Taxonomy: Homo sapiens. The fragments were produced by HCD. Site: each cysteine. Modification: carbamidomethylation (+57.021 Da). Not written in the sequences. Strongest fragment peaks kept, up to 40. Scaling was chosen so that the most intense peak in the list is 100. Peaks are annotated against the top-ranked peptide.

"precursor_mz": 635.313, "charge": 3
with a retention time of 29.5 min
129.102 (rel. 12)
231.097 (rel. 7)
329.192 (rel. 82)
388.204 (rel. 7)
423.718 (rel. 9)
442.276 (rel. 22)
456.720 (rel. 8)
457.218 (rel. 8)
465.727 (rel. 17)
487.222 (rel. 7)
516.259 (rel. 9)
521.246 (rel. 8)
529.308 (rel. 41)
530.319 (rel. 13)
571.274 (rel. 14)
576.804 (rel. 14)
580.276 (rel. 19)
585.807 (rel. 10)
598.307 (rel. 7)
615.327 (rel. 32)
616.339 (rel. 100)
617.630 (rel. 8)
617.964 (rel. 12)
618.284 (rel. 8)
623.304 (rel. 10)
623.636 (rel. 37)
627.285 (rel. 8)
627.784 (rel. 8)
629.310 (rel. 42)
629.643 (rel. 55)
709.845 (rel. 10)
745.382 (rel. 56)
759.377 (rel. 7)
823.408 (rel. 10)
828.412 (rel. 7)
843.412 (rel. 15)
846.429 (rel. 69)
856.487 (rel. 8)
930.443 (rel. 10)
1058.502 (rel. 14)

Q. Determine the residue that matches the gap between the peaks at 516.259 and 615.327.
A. A difference of 99.068 is observed; it matches valine (V), residue mass 99.068.

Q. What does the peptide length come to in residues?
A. 18 residues.

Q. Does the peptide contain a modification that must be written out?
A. None.

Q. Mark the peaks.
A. internal TE (231.097); y3 (329.192); b3 (388.204); y8^2 (423.718); y4 (442.276); b9-18^2 (456.720); b9-18^2+i (457.218); b9^2 (465.727); b4 (516.259); b10-17^2 (521.246); y5 (529.308); b11-18^2 (571.274); b11^2 (580.276); b5 (615.327); y6 (616.339); precursor-18^3 (629.310); precursor-17^3 (629.643); y7 (745.382); y8-18 (828.412); b8 (843.412); y8 (846.429); b9 (930.443); b10 (1058.502)

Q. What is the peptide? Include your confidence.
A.
- KMQQVGGNSQTESSLPGR, probability 99%

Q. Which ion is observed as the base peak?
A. m/z 616.339 = y6; the last 6 residues (SSLPGR), charge 1+.